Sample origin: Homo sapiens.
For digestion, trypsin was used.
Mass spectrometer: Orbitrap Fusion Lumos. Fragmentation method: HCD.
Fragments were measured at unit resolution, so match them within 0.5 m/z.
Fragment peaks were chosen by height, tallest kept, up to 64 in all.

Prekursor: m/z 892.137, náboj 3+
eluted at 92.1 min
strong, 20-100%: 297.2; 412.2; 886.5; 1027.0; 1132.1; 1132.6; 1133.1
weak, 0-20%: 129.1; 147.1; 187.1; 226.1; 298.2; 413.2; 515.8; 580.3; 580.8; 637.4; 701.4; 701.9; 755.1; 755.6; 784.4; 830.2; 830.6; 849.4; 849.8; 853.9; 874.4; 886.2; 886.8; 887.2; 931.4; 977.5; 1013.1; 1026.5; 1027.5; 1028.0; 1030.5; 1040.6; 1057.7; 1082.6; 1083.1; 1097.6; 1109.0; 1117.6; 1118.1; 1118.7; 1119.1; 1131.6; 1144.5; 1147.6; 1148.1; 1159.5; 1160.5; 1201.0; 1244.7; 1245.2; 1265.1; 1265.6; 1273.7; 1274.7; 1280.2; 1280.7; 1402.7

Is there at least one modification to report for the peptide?
Nope.

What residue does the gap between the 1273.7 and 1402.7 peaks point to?
The step is 129.0; glutamate (E) has residue mass 129.0 and matches it.

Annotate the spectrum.
147.1 = y1; 1057.7 = y9; 1273.7 = y11; 1402.7 = y12; 1118.1 = y20++; 1245.2 = y22++; 830.2 = y22+++; 849.4 = y23+++; 187.1 = b2; 784.4 = b8; 931.4 = b9; 1030.5 = b10; 515.8 = b10++; 1159.5 = b11; 580.3 = b11++; 701.4 = b13++; 874.4 = b16++; 1201.0 = b22++; 1265.1 = b23++; 129.1 = y1-H2O; 1040.6 = y9-NH3; 412.2 = a4; 886.5 = parent-H2O+++; 1160.5 = b11 iso1; 1274.7 = y11 iso1

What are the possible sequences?
EGRPSGEAFVELESEEEVKLALKK
Certainty: 99%